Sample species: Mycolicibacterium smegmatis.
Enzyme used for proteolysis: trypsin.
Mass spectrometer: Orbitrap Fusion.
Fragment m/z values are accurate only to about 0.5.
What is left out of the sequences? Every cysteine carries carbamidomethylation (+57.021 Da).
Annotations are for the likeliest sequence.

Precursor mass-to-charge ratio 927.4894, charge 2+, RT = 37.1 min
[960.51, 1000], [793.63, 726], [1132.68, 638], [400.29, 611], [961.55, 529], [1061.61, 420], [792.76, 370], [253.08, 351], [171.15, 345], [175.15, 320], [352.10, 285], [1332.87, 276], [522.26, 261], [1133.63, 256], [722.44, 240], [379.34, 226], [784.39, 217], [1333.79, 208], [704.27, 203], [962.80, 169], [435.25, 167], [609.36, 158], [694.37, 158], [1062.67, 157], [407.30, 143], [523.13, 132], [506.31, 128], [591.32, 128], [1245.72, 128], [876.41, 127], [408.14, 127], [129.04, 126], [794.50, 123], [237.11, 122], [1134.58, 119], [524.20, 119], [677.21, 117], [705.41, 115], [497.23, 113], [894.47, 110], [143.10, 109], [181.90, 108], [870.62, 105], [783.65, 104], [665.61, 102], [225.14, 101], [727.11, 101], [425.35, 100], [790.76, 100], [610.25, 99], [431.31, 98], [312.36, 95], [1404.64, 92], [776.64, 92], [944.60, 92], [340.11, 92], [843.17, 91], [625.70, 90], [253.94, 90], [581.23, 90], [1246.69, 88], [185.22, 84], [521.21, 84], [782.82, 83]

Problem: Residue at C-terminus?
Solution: R (arginine).

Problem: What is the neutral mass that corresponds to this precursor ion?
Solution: 1852.964 Da, i.e. (m/z − 1.00728) × 2.

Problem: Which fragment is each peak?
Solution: 175.15 = y1+ +R, 960.51 = y10+, 1061.61 = y11+ +T, 1132.68 = y12+ +A, 1245.72 = y13+ +I, 1332.87 = y14+ +S, 792.76 = y16++ +HD, 171.15 = b2+ +AV, 407.30 = b4+ +VH, 522.26 = b5+ +D, 609.36 = b6+ +S, 722.44 = b7+ +I, 894.47 = b9+ +AT, 591.32 = b6-H2O+, 876.41 = b9-H2O+, 143.10 = a2+, 379.34 = a4+, 694.37 = a7+, 961.55 = y10+ iso1, 1062.67 = y11+ iso1, 1133.63 = y12+ iso1, 1246.69 = y13+ iso1, 1333.79 = y14+ iso1

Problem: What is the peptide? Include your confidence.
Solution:
#1 AVVHDSIATPSSTSAALAR (0.99)

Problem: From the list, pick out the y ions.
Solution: y1, y10, y11, y12, y13, y14 and y16.